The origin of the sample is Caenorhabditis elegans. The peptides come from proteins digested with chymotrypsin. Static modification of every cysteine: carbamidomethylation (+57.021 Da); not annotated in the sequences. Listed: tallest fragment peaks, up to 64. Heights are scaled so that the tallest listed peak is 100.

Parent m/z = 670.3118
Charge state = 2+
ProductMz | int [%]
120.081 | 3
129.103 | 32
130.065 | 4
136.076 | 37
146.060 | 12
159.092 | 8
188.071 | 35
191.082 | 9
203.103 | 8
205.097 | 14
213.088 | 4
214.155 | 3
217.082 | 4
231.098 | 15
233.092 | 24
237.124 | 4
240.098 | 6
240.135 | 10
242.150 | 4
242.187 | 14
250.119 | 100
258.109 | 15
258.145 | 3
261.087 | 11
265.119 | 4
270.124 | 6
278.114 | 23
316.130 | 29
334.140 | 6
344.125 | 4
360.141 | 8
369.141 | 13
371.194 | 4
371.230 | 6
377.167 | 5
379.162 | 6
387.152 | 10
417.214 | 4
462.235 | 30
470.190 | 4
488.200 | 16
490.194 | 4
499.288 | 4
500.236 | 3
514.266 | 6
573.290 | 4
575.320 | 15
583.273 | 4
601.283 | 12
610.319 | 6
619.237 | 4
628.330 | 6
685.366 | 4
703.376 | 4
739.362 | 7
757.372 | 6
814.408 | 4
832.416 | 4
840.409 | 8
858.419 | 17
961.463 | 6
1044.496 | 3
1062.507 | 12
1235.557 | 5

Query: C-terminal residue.
Tryptophan, i.e. W.

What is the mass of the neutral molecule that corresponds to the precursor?
By the relation M = (m/z − 1.00728) × 2, M is 1338.609 Da.

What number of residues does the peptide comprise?
Length: 10 residues.

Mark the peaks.
205.097 y1 | 334.140 y2 | 462.235 y3 | 575.320 y4 | 703.376 y5 | 832.416 y6 | 961.463 y7 | 1062.507 y8 | 278.114 b2 | 379.162 b3 | 316.130 y2-H2O | 685.366 y5-H2O | 814.408 y6-H2O | 1044.496 y8-H2O | 261.087 b2-NH3 | 490.194 b4-H2O | 619.237 b5-H2O | 250.119 a2 | 203.103 TE-CO internal | 213.088 TE-H2O internal | 214.155 QL-CO internal | 231.098 TE internal | 237.124 YT-CO internal | 240.098 EQ-H2O internal | 240.135 KE-H2O internal | 242.150 QL internal | 242.187 LK internal | 258.109 EQ internal | 258.145 KE internal | 265.119 YT internal | 360.141 TEE internal | 369.141 EEQ-H2O internal | 371.194 EQL internal | 371.230 LKE internal | 387.152 EEQ internal | 488.200 TEEQ internal | 499.288 EQLK internal | 500.236 EEQL internal | 136.076 imm(Y) | 159.092 imm(W)

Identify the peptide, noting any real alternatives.
NYTEEQLKEW (prob. 0.99)

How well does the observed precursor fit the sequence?
Calculated m/z 670.3119 implies an error of -0.1 ppm.